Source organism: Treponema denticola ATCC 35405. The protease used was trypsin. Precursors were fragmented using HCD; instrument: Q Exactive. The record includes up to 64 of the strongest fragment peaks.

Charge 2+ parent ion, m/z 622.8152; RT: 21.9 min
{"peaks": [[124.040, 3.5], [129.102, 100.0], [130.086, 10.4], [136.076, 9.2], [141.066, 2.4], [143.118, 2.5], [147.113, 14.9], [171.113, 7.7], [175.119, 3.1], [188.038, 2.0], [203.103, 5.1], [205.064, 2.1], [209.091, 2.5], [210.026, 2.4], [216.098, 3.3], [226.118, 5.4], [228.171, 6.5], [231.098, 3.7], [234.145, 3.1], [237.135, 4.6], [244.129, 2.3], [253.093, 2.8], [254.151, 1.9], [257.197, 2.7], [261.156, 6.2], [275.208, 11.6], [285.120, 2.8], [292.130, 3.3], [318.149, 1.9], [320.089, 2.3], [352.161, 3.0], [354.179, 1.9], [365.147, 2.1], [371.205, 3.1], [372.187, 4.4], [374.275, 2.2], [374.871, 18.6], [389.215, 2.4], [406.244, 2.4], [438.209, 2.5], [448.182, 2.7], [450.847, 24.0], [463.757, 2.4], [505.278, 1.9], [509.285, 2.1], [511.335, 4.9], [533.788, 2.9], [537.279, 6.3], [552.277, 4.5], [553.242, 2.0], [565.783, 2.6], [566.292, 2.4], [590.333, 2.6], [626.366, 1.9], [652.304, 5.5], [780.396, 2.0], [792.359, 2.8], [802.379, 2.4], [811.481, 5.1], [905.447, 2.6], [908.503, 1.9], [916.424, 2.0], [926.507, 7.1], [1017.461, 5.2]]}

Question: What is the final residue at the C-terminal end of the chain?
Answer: It is lysine (K).

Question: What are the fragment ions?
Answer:
129.102,y(1)-H2O
130.086,y(1)-NH3
136.076,imm Y
147.113,y(1)
228.171,b(2)
244.129,y(2)-NH3
261.156,y(2)
371.205,y(3)-H2O
372.187,y(3)-NH3
389.215,y(3)
552.277,y(4)
802.379,y(6)
916.424,y(7)
1017.461,y(8)

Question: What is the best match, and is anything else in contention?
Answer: VKTNSYYQNK
Match confidence: 0.99

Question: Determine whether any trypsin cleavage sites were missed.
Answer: 1: after K2.

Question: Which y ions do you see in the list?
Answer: y1, y2, y3, y4, y6, y7 and y8.

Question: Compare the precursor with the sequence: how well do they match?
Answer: The error is -3.1 ppm relative to the theoretical m/z of 622.8171.